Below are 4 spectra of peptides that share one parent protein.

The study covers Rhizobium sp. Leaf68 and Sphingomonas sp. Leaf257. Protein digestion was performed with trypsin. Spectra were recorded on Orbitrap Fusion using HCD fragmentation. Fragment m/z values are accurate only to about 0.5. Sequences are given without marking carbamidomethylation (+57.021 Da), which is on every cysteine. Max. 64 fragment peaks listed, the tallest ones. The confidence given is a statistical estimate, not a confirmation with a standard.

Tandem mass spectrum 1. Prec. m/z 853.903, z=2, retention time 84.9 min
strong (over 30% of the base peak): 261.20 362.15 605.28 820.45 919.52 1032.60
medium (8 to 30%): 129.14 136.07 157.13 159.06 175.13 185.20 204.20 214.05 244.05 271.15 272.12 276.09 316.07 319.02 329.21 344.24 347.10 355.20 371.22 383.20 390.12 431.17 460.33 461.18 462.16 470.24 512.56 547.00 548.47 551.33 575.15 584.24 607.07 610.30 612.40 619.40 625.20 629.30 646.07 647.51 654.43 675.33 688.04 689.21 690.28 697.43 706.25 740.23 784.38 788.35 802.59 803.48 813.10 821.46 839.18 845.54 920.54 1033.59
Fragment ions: [(204.20, "y2+ +GK"), (261.20, "y3+ +G"), (362.15, "y4+ +T"), (605.28, "y6+ +GW"), (706.25, "y7+ +T"), (820.45, "y8+ +N"), (919.52, "y9+ +V"), (460.33, "y9++"), (1032.60, "y10+ +L"), (214.05, "b3+ +GGV"), (329.21, "b4+ +D"), (675.33, "b6+ +CW"), (788.35, "b7+ +L"), (129.14, "y1-H2O+"), (344.24, "y4-H2O+"), (159.06, "immonium W"), (821.46, "y8+ isotope"), (920.54, "y9+ isotope"), (1033.59, "y10+ isotope")]
Plausible peptides: {"GGVDCWLVNTGWTGGK": 0.99}

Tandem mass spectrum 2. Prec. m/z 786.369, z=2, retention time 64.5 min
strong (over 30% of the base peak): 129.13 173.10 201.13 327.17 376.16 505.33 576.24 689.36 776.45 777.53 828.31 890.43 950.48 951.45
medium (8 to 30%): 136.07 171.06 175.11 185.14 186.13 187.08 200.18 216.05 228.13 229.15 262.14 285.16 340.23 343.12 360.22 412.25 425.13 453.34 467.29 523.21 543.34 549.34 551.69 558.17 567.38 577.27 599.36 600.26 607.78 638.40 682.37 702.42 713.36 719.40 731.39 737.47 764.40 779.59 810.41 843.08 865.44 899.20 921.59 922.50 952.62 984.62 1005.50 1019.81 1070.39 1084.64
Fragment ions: [(175.11, "y1+ +R"), (262.14, "y2+ +S"), (376.16, "y3+ +N"), (505.33, "y4+ +E"), (576.24, "y5+ +A"), (689.36, "y6+ +L"), (776.45, "y7+ +S"), (890.43, "y8+ +N"), (1005.50, "y9+ +D"), (340.23, "b3+ +(-17.03)-QLD"), (453.34, "b4+ +L"), (567.38, "b5+ +N"), (682.37, "b6+ +D"), (549.34, "b5-H2O+"), (865.44, "b8-H2O+"), (577.27, "y5+ isotope")]
Plausible peptides: {"(-17.03)-QLDLNDNSLAENSR": 0.99}

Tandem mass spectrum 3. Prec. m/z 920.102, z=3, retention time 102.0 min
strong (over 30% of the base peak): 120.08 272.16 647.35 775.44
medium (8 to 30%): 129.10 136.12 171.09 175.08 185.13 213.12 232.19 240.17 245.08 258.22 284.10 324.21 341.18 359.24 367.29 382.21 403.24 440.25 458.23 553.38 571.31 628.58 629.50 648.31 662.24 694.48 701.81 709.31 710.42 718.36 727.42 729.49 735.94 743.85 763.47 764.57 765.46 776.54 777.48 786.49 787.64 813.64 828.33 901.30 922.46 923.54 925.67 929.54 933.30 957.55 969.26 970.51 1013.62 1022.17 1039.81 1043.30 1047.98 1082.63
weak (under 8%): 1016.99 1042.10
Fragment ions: [(175.08, "y1+ +R"), (272.16, "y2+ +P"), (403.24, "y3+ +M"), (647.35, "y5+ +PF"), (324.21, "y5++"), (718.36, "y6+ +A"), (775.44, "y7+ +G"), (922.46, "y8+ +F"), (1082.63, "y9+ +C"), (171.09, "b2+ +VA"), (458.23, "b5+ +GTE"), (571.31, "b6+ +I"), (727.42, "b8+ +GV"), (957.55, "b10+ +TE"), (440.25, "b5-H2O+"), (735.94, "b15-H2O++"), (929.54, "a10+"), (709.31, "y12++ or b8-H2O+"), (120.08, "immonium F"), (648.31, "y5+ isotope"), (776.54, "y7+ isotope"), (923.54, "y8+ isotope")]
Plausible peptides: {"VAGTEIGVTEPDATFSTCFGAPFMPR": 0.99}

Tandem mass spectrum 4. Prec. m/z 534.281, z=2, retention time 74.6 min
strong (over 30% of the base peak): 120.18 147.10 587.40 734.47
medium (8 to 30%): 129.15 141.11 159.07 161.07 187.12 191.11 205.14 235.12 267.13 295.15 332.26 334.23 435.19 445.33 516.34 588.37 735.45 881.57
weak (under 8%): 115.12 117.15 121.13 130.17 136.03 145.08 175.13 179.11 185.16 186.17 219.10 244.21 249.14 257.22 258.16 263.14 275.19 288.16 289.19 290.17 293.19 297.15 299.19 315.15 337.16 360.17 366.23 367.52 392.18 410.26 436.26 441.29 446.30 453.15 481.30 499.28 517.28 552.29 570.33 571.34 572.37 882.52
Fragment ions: [(147.10, "y1+ +K"), (275.19, "y2+ +Q"), (332.26, "y3+ +G"), (445.33, "y4+ +L"), (516.34, "y5+ +A"), (587.40, "y6+ +A"), (734.47, "y7+ +F"), (881.57, "y8+ +F"), (441.29, "y8++"), (187.12, "b2+ +AD"), (334.23, "b3+ +F"), (481.30, "b4+ +F"), (552.29, "b5+ +A"), (129.15, "y1-H2O+"), (257.22, "y2-H2O+"), (258.16, "y2-NH3+"), (570.33, "y6-NH3+"), (159.07, "a2+"), (120.18, "immonium F"), (446.30, "y4+ isotope"), (517.28, "y5+ isotope"), (588.37, "y6+ isotope"), (735.45, "y7+ isotope"), (882.52, "y8+ isotope")]
Plausible peptides: {"ADFFAALGQK": 0.99}

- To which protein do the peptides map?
  Phosphoenolpyruvate carboxykinase (ATP) (pckA, A0ABU5LL47, Sphingomonas sanguinis).

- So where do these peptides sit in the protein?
  ADFFAALGQK (94-103), QLDLNDNSLAENSR (309-322), VAGTEIGVTEPDATFSTCFGAPFMPR (379-404), GGVDCWLVNTGWTGGK (420-435).

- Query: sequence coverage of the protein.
  66/535 residues (12%).